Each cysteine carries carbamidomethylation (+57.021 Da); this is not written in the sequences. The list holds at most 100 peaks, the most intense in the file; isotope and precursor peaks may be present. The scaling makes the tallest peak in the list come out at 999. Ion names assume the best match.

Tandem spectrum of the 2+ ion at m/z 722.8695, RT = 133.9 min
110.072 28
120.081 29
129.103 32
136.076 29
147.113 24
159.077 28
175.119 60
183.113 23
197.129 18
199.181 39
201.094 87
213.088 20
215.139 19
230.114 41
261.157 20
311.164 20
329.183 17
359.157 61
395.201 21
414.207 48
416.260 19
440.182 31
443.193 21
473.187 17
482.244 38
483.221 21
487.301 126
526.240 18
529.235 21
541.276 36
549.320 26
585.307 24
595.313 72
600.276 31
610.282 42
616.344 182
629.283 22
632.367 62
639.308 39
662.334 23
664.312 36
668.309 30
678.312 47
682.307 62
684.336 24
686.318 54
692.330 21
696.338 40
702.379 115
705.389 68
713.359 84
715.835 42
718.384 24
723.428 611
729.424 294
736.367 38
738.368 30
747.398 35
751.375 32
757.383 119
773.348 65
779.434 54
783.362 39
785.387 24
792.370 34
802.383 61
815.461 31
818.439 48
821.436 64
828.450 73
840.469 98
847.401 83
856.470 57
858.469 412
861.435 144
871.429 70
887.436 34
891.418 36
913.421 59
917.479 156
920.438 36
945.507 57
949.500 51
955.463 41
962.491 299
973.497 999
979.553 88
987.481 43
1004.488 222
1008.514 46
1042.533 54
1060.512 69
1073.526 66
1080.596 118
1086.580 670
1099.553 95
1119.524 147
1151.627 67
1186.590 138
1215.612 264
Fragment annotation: 175.119 y1 +R, 416.260 y3 +QI, 487.301 y4 +A, 616.344 y5 +E, 729.424 y6 +L, 858.469 y7 +E, 973.497 y8 +D, 1086.580 y9 +L, 159.077 b2 +SA, 230.114 b3 +A, 359.157 b4 +E
Putative peptide: SAAELDELEAQIR
Reliability: 99%
Mods: none
Monoisotopic mass: 1443.7205 Da
Precursor mass error: +2.7 ppm
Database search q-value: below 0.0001
Protein: Splicing factor Cactin (CACTIN, B6KG46)
Location: 318-330
Observed mass: 1443.724 Da

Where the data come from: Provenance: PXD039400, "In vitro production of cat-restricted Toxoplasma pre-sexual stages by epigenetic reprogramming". The study covers Homo sapiens and Toxoplasma gondii RH. Proteins were digested with trypsin. Analysis was carried out on Q Exactive HF.